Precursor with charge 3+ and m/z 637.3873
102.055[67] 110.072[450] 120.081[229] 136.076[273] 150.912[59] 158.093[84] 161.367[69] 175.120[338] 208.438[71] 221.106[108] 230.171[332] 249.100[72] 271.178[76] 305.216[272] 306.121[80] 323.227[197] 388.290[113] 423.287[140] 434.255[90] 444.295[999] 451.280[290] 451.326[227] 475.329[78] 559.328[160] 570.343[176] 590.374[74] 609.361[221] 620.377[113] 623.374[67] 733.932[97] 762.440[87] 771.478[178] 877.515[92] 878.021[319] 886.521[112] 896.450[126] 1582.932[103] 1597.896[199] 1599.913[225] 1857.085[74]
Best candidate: (+304.21)-TK(+304.21)WDVLDGVIR (high)
Molecular formula: C75[13C]14H146N18[15N]4O23
Monoisotopic mass: 1909.1282 Da
Bond coverage: 6 of 10
Protein match: Neuron navigator 3 (Nav3, Q80TN7)
Organism: Mus musculus
Stretches of unproven order: T1-W3, V5-L6, V9-I10
Peak identities:
| m/z | ion |
|---|---|
| 175.120 | y1 |
| 444.295 | y4 |
| 559.328 | y5 |
| 771.478 | y7 |
| 886.521 | y8 |
| 570.343 | b4²⁺ |
| 733.932 | b7²⁺ |
| 762.440 | b8²⁺ |
| 158.093 | y1-NH3 |
| 271.178 | y2-NH3 |
| 305.216 | cleaved tag |

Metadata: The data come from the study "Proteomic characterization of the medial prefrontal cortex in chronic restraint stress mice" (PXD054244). The biological material was derived from Mus musculus. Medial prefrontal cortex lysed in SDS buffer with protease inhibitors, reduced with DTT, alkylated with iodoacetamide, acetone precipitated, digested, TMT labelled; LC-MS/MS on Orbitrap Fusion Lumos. Conditions of this sample: material: medial prefrontal cortex. Peptides were produced with trypsin as the protease. MS/MS acquired on Orbitrap Fusion Lumos.